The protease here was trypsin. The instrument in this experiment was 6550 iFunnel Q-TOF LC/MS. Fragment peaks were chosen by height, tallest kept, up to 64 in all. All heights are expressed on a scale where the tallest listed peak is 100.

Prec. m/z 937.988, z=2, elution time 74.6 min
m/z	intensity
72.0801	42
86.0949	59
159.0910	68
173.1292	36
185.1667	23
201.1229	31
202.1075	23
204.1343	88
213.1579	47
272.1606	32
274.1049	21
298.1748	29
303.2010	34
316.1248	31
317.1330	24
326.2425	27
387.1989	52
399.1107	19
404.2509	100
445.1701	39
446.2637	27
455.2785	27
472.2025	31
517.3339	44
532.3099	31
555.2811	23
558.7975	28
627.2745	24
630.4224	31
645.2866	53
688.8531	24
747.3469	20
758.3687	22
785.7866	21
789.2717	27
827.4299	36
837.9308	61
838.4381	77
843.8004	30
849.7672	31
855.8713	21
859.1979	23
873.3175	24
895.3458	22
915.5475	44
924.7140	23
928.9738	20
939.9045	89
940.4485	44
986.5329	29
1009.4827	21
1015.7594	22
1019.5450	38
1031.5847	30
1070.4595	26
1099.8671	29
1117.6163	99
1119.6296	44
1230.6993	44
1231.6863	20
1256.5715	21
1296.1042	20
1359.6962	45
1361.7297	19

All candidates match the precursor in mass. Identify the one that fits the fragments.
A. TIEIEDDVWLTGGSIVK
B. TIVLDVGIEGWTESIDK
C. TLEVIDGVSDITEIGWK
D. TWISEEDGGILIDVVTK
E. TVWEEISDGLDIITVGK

E
For the b and y ions, the match counts are 0 for A, 0 for B, 0 for C, 0 for D and 13 for E.

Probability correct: 0.99
Ion assignments:
* 204.13 = y(2)+
* 303.20 = y(3)+
* 404.25 = y(4)+
* 517.33 = y(5)+
* 630.42 = y(6)+
* 915.55 = y(9)+
* 1117.62 = y(11)+
* 1230.70 = y(12)+
* 837.93 = y(15)++
* 201.12 = b(2)+
* 387.20 = b(3)+
* 645.29 = b(5)+
* 758.37 = b(6)+
* 627.27 = b(5)-H2O+
* 173.13 = a(2)+
* 928.97 = precursor-H2O++
* 445.17 = internal-WEE
* 72.08 = immonium V
* 86.09 = immonium L/I
* 159.09 = immonium W
* 838.44 = y(15)++ isotope